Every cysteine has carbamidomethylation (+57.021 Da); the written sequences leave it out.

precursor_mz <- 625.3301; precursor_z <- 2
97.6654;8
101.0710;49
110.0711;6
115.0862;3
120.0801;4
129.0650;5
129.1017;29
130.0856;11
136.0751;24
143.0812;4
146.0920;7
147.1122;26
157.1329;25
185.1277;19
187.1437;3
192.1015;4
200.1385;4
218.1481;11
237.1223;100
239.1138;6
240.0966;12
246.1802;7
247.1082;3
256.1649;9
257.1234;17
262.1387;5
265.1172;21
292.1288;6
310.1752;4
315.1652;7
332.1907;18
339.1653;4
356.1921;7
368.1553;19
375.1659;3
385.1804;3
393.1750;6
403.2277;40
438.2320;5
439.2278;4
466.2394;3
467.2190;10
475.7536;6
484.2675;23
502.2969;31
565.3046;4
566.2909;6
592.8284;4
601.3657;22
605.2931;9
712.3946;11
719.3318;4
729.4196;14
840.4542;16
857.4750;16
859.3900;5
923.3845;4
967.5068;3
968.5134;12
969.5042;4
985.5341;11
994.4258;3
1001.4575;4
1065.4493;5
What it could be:
1) TYQQQVVANAK | 0.99
Chemical formula: C54H88N16O18 | Monoisotopic mass: 1248.6463 Da | Error: -0.5 ppm | Matched intensity: 67% | Backbone bonds with an ion: 9 of 10 | Neutral mass: 1248.646 Da
Marked peaks:
97.6654;8 <?>
101.0710;49 <immonium Q>
110.0711;6 <?>
115.0862;3 <?>
120.0801;4 <?>
129.0650;5 <?>
129.1017;29 <y1-H2O>
130.0856;11 <y1-NH3>
136.0751;24 <immonium Y>
143.0812;4 <?>
146.0920;7 <?>
147.1122;26 <y1>
157.1329;25 <?>
185.1277;19 <?>
187.1437;3 <?>
192.1015;4 <?>
200.1385;4 <y2-H2O>
218.1481;11 <y2>
237.1223;100 <a2>
239.1138;6 <?>
240.0966;12 <?>
246.1802;7 <?>
247.1082;3 <b2-H2O>
256.1649;9 <?>
257.1234;17 <int(QQ)>
262.1387;5 <?>
265.1172;21 <b2>
292.1288;6 <int(YQ)>
310.1752;4 <?>
315.1652;7 <y3-NH3>
332.1907;18 <y3>
339.1653;4 <?>
356.1921;7 <int(QQV)>
368.1553;19 <?>
375.1659;3 <b3-H2O>
385.1804;3 <int(QQQ)>
393.1750;6 <b3>
403.2277;40 <y4>
438.2320;5 <?>
439.2278;4 <?>
466.2394;3 <?>
467.2190;10 <?>
475.7536;6 <?>
484.2675;23 <?>
502.2969;31 <y5>
565.3046;4 <?>
566.2909;6 <y10-NH3++>
592.8284;4 <?>
601.3657;22 <y6>
605.2931;9 <?>
712.3946;11 <y7-NH3>
719.3318;4 <?>
729.4196;14 <y7>
840.4542;16 <y8-NH3>
857.4750;16 <y8>
859.3900;5 <?>
923.3845;4 <?>
967.5068;3 <?>
968.5134;12 <y9-NH3>
969.5042;4 <?>
985.5341;11 <y9>
994.4258;3 <?>
1001.4575;4 <?>
1065.4493;5 <?>

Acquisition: Proteolysis: trypsin. Fragment spectra were generated by HCD and measured on Q Exactive Plus.